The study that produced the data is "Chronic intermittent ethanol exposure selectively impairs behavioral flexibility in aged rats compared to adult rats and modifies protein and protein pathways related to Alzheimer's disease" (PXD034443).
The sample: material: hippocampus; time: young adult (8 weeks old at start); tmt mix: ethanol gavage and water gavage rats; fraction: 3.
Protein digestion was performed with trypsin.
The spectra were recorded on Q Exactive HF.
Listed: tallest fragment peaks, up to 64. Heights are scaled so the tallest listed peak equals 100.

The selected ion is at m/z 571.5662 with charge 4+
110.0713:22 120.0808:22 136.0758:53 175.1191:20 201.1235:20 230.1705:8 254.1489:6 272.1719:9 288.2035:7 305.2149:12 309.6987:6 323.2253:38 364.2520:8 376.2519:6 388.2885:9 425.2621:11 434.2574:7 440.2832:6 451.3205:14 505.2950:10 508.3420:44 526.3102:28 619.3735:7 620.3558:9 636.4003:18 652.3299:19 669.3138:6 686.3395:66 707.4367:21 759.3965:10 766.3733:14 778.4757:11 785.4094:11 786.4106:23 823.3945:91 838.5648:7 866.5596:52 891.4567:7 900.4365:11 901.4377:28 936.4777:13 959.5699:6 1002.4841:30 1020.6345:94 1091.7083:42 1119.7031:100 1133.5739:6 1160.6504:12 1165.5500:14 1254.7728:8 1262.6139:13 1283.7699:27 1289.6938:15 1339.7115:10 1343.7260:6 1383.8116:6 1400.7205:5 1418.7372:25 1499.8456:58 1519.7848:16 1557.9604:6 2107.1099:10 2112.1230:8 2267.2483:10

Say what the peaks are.
y1 = 175.1191; y2 = 288.2035; y3 = 425.2621; y4 = 526.3102; y5 = 686.3395; y6 = 785.4094; y7 = 900.4365; b1 = 434.2574; b2 = 866.5596; b4 = 1020.6345; b5 = 1119.7031; b7 = 1383.8116; y5-NH3 = 669.3138; a2 = 838.5648; a5 = 1091.7083; int. PGV = 254.1489; imm. H = 110.0713; imm. Y = 136.0758; intact tag = 305.2149

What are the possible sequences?
(+304.21)-EK(+304.21)PGVYTDVC(+57.02)THIR (99%)

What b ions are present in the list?
b1, b2, b4, b5 and b7.

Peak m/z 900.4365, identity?
m/z 900.4365 is due to y7, that is, the last 7 residues (DVCTHIR), charge 1+.